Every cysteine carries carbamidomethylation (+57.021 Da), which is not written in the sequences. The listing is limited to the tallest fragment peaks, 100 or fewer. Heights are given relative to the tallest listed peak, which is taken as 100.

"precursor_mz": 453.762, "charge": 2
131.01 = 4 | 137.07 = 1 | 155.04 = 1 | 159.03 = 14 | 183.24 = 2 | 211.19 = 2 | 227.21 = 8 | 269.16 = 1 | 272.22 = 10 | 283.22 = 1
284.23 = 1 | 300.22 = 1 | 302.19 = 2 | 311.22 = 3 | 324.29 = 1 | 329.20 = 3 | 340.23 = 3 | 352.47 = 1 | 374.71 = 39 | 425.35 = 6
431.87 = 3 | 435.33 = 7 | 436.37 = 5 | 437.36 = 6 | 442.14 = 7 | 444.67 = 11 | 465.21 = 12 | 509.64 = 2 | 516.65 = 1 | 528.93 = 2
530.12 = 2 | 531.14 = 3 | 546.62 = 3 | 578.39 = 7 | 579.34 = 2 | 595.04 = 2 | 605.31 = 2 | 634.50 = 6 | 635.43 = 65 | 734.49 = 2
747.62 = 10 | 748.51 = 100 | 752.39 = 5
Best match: SALGIYFK[+8.0142] (prob. 0.70); or something else (prob. 0.30)
Peaks accounted for: 302.19: y2, 465.21: y3, 578.39: y4, 635.43: y5, 748.51: y6, 374.71: y6++, 159.03: b2, 272.22: b3, 329.20: b4, 442.14: b5, 605.31: b6, 752.39: b7, 311.22: b4-H2O, 734.49: b7-H2O, 131.01: a2, 444.67: prec-H2O++, 579.34: y4 isotope

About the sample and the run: The sample derives from Staphylococcus aureus subsp. aureus str. Newman. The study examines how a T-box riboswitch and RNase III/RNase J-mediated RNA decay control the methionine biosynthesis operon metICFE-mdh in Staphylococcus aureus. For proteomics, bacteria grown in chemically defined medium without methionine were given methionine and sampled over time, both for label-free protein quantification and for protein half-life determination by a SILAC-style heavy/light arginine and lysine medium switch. The sample: strain: Newman; material: cells; medium: chemically defined medium without methionine; treatment: methionine addition after methionine deprivation; dose: 10 mM methionine. The proteins underwent trypsin digestion. Fragment m/z values are accurate only to about 0.5.